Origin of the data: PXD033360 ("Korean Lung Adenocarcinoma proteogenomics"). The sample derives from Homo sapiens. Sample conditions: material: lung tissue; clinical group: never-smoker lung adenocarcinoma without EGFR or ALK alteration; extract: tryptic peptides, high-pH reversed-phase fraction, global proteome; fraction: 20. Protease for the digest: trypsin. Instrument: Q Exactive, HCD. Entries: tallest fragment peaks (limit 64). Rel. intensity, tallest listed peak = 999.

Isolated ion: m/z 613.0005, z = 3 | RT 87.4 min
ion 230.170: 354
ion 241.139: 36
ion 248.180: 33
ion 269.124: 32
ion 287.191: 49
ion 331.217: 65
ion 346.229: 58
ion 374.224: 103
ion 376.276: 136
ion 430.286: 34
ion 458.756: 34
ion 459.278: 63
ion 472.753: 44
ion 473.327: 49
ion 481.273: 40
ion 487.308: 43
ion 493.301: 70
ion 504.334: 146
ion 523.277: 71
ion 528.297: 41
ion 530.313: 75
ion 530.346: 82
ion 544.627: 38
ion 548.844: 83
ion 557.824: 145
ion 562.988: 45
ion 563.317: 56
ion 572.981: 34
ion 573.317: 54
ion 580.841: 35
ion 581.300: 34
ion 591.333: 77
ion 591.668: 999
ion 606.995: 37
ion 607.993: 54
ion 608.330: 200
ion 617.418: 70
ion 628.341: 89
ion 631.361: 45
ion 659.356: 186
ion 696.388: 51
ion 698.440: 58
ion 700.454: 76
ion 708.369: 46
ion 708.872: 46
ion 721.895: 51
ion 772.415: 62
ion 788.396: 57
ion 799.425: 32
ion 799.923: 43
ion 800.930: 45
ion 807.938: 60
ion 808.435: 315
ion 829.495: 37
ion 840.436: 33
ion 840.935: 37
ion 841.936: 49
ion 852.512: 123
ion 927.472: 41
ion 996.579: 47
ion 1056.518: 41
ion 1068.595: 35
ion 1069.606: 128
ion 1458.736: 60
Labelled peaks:
ion	m/z
y1+	376.276
y2+	504.334
y3+	617.418
b1+	331.217
b2+	459.278
b3+	530.313
b4+	659.356
b5+	788.396
b6++	472.753
y2-NH3+	487.308
y4-CH4SO+	700.454
y5-CH4SO+	829.495
b6-NH3+	927.472
b7-NH3+	1056.518
a4+	631.361
precursor-CH4SO+++	591.668
precursor-H2O+++	606.995
tag ion	230.170
Putative peptide: [TMT6plex]-TQAEEREM[Oxidation]IQK[TMT6plex], probability 99%
Modified residues: a TMT 6/10/11-plex tag on the N-terminus, oxidation on M8 and a TMT 6/10/11-plex tag on K11
Monoisotopic mass: 1835.9817 Da
Error: -1.1 ppm
Cleavages seen: 9 of 10
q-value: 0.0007
From protein: AP-1 complex subunit gamma-1 (AP1G1, O43747)
Position in protein: 19-29
Protein's organism: Homo sapiens
Precursor neutral mass: 1835.980 Da
Residues whose order the peaks leave open: E7-M8